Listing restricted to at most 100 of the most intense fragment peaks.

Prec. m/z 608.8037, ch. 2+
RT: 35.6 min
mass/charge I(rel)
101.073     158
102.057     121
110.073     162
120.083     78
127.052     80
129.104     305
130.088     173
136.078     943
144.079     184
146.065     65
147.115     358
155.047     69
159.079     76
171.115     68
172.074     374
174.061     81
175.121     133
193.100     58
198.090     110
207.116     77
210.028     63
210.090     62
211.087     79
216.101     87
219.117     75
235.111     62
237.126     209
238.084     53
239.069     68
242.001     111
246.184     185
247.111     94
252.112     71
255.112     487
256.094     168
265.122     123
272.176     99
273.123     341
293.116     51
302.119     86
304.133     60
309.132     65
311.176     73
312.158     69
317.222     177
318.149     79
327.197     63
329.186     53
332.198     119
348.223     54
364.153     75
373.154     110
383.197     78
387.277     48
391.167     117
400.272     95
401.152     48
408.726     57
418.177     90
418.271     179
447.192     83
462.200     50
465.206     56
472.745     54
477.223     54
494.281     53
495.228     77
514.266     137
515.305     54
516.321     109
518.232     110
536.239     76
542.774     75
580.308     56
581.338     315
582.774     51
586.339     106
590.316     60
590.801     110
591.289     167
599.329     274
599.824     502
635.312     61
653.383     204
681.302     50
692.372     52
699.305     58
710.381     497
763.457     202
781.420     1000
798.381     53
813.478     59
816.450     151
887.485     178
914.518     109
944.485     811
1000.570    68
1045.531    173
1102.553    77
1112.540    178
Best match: NGTYAEYTAVK
Match probability: 99%
Could also be: none in contention
Share of listed intensity explained: 57%; Bond coverage: 10 of 10; Measured neutral mass: 1215.593 Da
Explained peaks: {"102.057": "immonium E", "129.104": "y_1-H2O", "130.088": "y_1-NH3", "136.078": "immonium Y", "144.079": "a_2", "147.115": "y_1", "155.047": "b_2-NH3", "159.079": "internal GT", "171.115": "internal AV", "172.074": "b_2", "207.116": "internal YA-CO", "235.111": "internal YA", "237.126": "internal TY-CO", "246.184": "y_2", "247.111": "internal TY-H2O", "255.112": "b_3-H2O", "256.094": "b_3-NH3", "265.122": "internal TY", "273.123": "b_3", "293.116": "internal EY", "317.222": "y_3", "364.153": "internal YAE", "418.177": "b_4-H2O", "418.271": "y_4", "465.206": "internal TYAE", "472.745": "y_8++", "514.266": "y_9-H2O++", "542.774": "y_10-H2O++", "581.338": "y_5", "692.372": "y_6-H2O", "710.381": "y_6", "781.420": "y_7", "944.485": "y_8", "1045.531": "y_9", "1102.553": "y_10"}

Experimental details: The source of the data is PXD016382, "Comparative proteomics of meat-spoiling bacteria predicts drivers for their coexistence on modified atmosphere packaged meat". Recorded for this sample: material: bacterial cells; medium: meat simulation medium; time: exponential growth phase. Proteins were cut into peptides with trypsin. Fragmentation by HCD; spectra measured on Q Exactive HF-X.